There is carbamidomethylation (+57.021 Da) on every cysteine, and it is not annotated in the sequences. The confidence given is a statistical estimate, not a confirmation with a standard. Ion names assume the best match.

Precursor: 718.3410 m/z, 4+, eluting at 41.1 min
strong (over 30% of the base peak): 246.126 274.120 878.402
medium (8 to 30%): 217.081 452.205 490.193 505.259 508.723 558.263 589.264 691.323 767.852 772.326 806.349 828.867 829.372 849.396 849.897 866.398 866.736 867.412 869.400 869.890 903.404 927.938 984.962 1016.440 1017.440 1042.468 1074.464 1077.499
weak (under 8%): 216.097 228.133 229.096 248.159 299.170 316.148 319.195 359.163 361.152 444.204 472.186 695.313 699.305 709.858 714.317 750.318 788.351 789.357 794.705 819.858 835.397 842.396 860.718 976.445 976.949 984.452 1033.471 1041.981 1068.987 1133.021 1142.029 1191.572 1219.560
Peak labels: none
Likeliest peptide: none found

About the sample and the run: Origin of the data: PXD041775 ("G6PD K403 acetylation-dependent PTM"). The sample material stems from Homo sapiens. Anti-Flag immunoprecipitation of G6PD, SDS-PAGE band excision, DTT/iodoacetamide, in-gel trypsin digestion, C18 desalting; nano reversed-phase LC (Reprosil, 60 min gradient), Q Exactive Plus positive mode, top-10 HCD. The proteins underwent trypsin digestion. Precursors were fragmented using HCD.